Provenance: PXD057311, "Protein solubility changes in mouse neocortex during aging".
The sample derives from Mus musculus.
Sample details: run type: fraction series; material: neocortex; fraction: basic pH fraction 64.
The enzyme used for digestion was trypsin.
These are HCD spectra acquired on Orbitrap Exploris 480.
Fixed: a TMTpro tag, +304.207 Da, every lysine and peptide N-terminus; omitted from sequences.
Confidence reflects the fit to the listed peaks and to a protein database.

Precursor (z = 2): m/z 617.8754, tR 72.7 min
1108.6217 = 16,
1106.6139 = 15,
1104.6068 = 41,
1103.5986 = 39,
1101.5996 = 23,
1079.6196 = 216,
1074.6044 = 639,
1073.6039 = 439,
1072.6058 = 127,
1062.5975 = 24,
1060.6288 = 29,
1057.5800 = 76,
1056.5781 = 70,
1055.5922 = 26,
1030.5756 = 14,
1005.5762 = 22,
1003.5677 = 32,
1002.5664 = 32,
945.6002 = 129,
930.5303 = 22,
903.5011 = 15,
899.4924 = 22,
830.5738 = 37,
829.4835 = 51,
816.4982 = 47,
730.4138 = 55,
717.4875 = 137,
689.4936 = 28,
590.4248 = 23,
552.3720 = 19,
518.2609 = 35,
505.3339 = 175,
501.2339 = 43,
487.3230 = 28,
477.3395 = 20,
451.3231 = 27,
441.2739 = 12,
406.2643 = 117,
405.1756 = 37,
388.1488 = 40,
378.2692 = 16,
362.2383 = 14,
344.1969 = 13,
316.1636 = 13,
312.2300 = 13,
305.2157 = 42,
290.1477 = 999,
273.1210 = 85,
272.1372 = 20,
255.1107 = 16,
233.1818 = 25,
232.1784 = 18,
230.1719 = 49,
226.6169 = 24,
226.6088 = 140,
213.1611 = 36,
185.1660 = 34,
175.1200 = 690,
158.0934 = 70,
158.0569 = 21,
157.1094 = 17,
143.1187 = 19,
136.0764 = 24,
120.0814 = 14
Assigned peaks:
mz,ion
175.1200,y(1)
290.1477,y(2)
405.1756,y(3)
518.2609,y(4)
730.4138,y(6)
829.4835,y(7)
406.2643,b(1)
505.3339,b(2)
717.4875,b(4)
830.5738,b(5)
945.6002,b(6)
1060.6288,b(7)
157.1094,y(1)-H2O
158.0934,y(1)-NH3
272.1372,y(2)-H2O
273.1210,y(2)-NH3
388.1488,y(3)-NH3
501.2339,y(4)-NH3
487.3230,b(2)-H2O
378.2692,a(1)
477.3395,a(2)
590.4248,a(3)
689.4936,a(4)
185.1660,int(VI-CO)
213.1611,int(VI)
312.2300,int(VIV)
441.2739,int(IVLD)
305.2157,cleaved tag
Candidate: TVIVLDDR
ID confidence: 99%
Mods: only the fixed ones
Chemical formula: C48[13C]7H96N12[15N]2O17
Calculated monoisotopic mass: 1233.7253 Da
Precursor error: +8.8 ppm
Cleavages seen: 6 of 7
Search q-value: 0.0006
Source protein: Transmembrane protein 132B (Tmem132b, F7BAB2)
Position in protein: 650-657
Organism: Mus musculus